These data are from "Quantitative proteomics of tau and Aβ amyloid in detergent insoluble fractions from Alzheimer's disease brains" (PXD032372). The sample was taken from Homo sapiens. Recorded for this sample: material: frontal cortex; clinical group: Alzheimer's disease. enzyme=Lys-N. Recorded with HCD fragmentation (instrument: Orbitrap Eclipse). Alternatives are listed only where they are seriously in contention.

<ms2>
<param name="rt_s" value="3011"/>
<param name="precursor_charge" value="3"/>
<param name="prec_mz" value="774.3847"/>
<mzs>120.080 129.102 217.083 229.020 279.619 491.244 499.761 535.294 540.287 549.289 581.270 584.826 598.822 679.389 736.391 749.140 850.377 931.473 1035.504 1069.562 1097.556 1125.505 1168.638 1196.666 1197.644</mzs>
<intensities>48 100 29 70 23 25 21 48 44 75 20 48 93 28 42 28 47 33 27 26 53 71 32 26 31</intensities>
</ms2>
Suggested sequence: KERPPAPSSFVFQEETKEQS
Certainty: 90%
Formula: C102H157N27O35
Monoisotopic mass: 2320.1335 Da
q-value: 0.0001
Protein match: A-kinase anchor protein 12 (AKAP12, Q02952)
Location: 1218-1237
Organism: Homo sapiens
Order taken from the database: K1-A6, P7-F10, F12-Q13, E14-T16, K17-S20
Ions assigned: y4 at 491.244 | y7 at 850.377 | y9 at 1125.505 | b6 at 679.389 | b10 at 1097.556 | b10^2+ at 549.289 | b11^2+ at 598.822 | b13^2+ at 736.391 | y2-NH3 at 217.083 | b10-H2O^2+ at 540.287 | b18-H2O^2+ at 1035.504 | imm F at 120.080